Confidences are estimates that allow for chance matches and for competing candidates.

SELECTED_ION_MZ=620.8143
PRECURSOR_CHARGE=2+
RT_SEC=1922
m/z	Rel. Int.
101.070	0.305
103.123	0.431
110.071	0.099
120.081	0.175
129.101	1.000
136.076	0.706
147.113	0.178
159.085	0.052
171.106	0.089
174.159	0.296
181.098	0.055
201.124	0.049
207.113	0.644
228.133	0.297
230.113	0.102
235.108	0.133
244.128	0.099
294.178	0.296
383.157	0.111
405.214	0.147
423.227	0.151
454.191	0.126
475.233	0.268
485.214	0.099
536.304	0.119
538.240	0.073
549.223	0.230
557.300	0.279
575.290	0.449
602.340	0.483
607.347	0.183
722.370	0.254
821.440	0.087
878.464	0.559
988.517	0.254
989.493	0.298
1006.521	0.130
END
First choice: AYQGVDAIEFK, 0.99
Modifications: none; Formula: C57H85N13O18; Mass error: +0.4 ppm; Intensity explained: 60%; Cleavages seen: 9 of 10; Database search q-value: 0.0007; Observed mass: 1239.614 Da; Order not fixed by the main ion series: A1-Y2
Explained peaks: 101.07 (immonium Q) | 120.08 (immonium F) | 129.10 (y1-H2O) | 136.08 (immonium Y) | 147.11 (y1) | 207.11 (a2) | 235.11 (b2) | 294.18 (y2) | 405.21 (y3-H2O) | 423.23 (y3) | 536.30 (y4) | 607.35 (y5) | 722.37 (y6) | 821.44 (y7) | 878.46 (y8) | 988.52 (y9-H2O) | 989.49 (y9-NH3) | 1006.52 (y9)

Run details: Proteins were subjected to digestion with trypsin.